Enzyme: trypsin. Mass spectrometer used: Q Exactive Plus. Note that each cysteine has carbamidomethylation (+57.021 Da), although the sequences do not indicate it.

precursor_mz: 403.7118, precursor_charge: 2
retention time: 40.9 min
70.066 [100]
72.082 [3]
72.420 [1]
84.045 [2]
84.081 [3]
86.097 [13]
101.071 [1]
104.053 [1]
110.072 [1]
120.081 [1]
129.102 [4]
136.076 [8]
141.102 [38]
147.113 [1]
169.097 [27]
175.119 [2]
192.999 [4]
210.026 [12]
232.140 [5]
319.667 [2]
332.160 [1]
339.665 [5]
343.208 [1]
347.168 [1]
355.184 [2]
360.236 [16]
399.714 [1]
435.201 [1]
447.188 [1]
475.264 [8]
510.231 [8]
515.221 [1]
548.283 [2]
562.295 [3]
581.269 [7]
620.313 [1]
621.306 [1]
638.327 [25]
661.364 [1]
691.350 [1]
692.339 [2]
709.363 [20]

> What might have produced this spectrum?
PAYDGRK (0.98)

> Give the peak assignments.
70.066 = Imm-P, 84.081 = Imm-K-NH3, 129.102 = y_1-H2O, 136.076 = Imm-Y, 141.102 = a_2, 147.113 = y_1, 169.097 = b_2, 319.667 = y_5^2+, 332.160 = b_3, 343.208 = y_3-NH3, 355.184 = y_6^2+, 360.236 = y_3, 447.188 = b_4, 475.264 = y_4, 620.313 = y_5-H2O, 621.306 = y_5-NH3, 638.327 = y_5, 691.350 = y_6-H2O, 692.339 = y_6-NH3, 709.363 = y_6

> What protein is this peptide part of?
Protein argonaute 5 (AGO5, Q9SJK3), residues 214 to 220 (not unique: other genes encoding it, 8).